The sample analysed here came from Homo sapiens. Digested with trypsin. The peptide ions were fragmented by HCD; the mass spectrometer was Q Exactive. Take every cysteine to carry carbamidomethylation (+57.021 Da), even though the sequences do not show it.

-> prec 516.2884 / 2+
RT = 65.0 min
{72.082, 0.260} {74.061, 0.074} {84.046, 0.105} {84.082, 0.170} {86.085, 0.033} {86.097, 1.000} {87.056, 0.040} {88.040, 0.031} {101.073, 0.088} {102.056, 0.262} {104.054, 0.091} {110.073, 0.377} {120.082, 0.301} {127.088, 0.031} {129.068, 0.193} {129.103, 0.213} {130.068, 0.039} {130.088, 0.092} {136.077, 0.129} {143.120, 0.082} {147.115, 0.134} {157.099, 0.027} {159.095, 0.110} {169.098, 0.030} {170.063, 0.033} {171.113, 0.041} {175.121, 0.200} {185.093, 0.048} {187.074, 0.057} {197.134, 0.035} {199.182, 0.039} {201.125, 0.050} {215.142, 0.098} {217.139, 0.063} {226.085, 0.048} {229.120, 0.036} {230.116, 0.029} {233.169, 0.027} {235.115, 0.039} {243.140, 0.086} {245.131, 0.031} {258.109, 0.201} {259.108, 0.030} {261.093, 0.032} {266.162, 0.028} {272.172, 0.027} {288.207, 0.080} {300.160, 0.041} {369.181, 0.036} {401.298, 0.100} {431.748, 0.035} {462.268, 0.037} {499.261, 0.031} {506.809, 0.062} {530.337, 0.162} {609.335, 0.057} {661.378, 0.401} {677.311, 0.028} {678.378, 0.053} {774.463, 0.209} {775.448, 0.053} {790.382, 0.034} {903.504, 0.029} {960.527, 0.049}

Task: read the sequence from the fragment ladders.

The precursor has m/z 516.2884 and charge 2+, which gives a neutral mass of 1030.562 Da.

The y ladder begins at 19.018 (water plus a proton) and is read from the C-terminus:
y1 175.121: +156.103 = R
y2 288.207: +113.086 = L/I
y3 401.298: +113.091 = L/I
y4 530.337: +129.039 = E
y5 661.378: +131.041 = M
y6 774.463: +113.085 = L/I
y7 903.504: +129.041 = E
y8 960.527: +57.023 = G
The gap from the last y ion to the whole peptide (MH+) is 71.04, which corresponds to A

Here is the b series, read from the N-terminus and starting from a proton (1.007):
b(n) 129.068: +128.061 = maybe Q, or A + G; order not shown
b(n) 258.109: +129.041 = E

The matching sequence is AGELMELIR, which has a calculated mass of 1030.548 Da. The mass differences alone cannot distinguish L from I.

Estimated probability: 99%
Fragment assignments: y1 175.12, y2 288.21, y3 401.30, y4 530.34, y5 661.38, y6 774.46, y7 903.50, y8 960.53, b2 129.07, b3 258.11, a2 101.07, a3 230.12, int(GE) 187.07, int(ME) 261.09, int(GEL) 300.16, immonium E-H2O 84.05, immonium L/I 86.10, immonium E 102.06, immonium M 104.05